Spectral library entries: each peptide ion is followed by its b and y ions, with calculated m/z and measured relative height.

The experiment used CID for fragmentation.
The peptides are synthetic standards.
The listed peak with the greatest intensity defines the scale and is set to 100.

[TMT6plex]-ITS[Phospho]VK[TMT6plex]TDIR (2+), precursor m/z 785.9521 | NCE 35
288.203;100 [y(2)],
343.254;10 [b(1)],
403.230;5 [y(3)],
444.302;6 [b(2)],
480.806;1 [y(6)^2],
504.278;6 [y(4)],
564.305;2 [y(7)^2],
584.841;2 [b(6)^2],
611.300;4 [b(3)],
614.829;1 [y(8)^2],
642.354;2 [b(7)^2],
698.896;6 [b(8)^2],
710.369;4 [b(4)],
861.536;13 [y(5)],
960.604;20 [y(6)],
1067.627;5 [b(5)],
1127.602;4 [y(7)],
1168.674;3 [b(6)],
1228.650;4 [y(8)],
1283.701;85 [b(7)],
1396.785;11 [b(8)]

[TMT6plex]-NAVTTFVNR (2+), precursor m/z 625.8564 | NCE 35
175.119;4 [y(1)],
289.162;8 [y(2)],
344.213;23 [b(1)],
369.201;3 [y(6)^2],
388.230;5 [y(3)],
415.250;20 [b(2)],
418.735;30 [y(7)^2],
454.253;1 [y(8)^2],
514.319;25 [b(3)],
535.299;7 [y(4)],
615.366;8 [b(4)],
636.346;7 [y(5)],
716.414;16 [b(5)],
737.394;26 [y(6)],
836.462;24 [y(7)],
863.482;17 [b(6)],
907.500;21 [y(8)],
962.551;17 [b(7)],
1076.594;100 [b(8)]

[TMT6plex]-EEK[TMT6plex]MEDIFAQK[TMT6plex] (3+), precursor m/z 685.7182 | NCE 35
359.213;2 [b(1)],
376.276;8 [y(1)],
423.260;2 [b(3)^2],
488.255;3 [b(2)],
488.781;4 [b(4)^2],
504.334;7 [y(2)],
553.302;10 [b(5)^2],
575.371;13 [y(3)],
610.815;100 [b(6)^2],
667.357;22 [b(7)^2],
722.440;13 [y(4)],
740.892;18 [b(8)^2],
776.410;13 [b(9)^2],
784.450;7 [y(9)^2],
835.524;28 [y(5)],
840.439;7 [b(10)^2],
848.971;5 [y(10)^2],
950.551;37 [y(6)],
1220.623;2 [b(6)]